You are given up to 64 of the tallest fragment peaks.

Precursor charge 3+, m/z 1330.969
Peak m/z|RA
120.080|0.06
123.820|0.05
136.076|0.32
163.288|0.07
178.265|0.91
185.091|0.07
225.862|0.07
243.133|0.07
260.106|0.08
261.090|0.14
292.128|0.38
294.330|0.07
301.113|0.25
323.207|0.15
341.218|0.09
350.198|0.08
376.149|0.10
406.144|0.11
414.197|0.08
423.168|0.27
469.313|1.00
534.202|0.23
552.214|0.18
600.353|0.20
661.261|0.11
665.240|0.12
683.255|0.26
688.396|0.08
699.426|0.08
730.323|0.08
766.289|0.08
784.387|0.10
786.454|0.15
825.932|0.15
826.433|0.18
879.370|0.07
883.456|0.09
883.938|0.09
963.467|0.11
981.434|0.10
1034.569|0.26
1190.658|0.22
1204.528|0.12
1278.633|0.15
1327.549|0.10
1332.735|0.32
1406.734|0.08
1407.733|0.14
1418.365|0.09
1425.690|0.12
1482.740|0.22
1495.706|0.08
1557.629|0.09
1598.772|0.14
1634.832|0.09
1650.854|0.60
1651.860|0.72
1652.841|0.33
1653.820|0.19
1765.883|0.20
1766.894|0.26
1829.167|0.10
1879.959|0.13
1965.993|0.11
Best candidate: EMYQMITMGGNAELELVDSLDPFSEGVTFSVMPPKK
Confidence: 0.90
Elemental formula: C176H276N40O57S4
Explained intensity: 59%
Cleavages seen: 14 of 35
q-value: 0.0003
Protein match: Structural maintenance of chromosomes protein 4 (SMC4, Q12267)
Residues: 1280-1315
Identified fragments: 120.080 [imm F], 136.076 [imm Y], 243.133 [int(EL)], 260.106 [int(QM)], 261.090 [b2+], 292.128 [int(YQ)], 323.207 [int(PPK)], 406.144 [b3-H2O+], 423.168 [int(MYQ)], 469.313 [y4+], 534.202 [b4-H2O+], 552.214 [b4+], 600.353 [y5+], 665.240 [b5-H2O+], 683.255 [b5+], 699.426 [y6+], 786.454 [y7+], 825.932 [y15++], 826.433 [y15++ M+1], 879.370 [b7-H2O+], 1034.569 [y9+], 1190.658 [y11+], 1327.549 [b12+], 1406.734 [y13+], 1407.733 [y13+ M+1], 1650.854 [y15+], 1651.860 [y15+ M+1], 1765.883 [y16+], 1766.894 [y16+ M+1], 1965.993 [y18+]

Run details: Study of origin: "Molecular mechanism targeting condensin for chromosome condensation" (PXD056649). Sample from Saccharomyces cerevisiae. Conditions of this sample: material: recombinant full-length Sgo1 with condensin holo-complex; treatment: BS3 crosslinking; extract: gel band, GluC then trypsin digest. Digested with trypsin. Run on Orbitrap Fusion Lumos.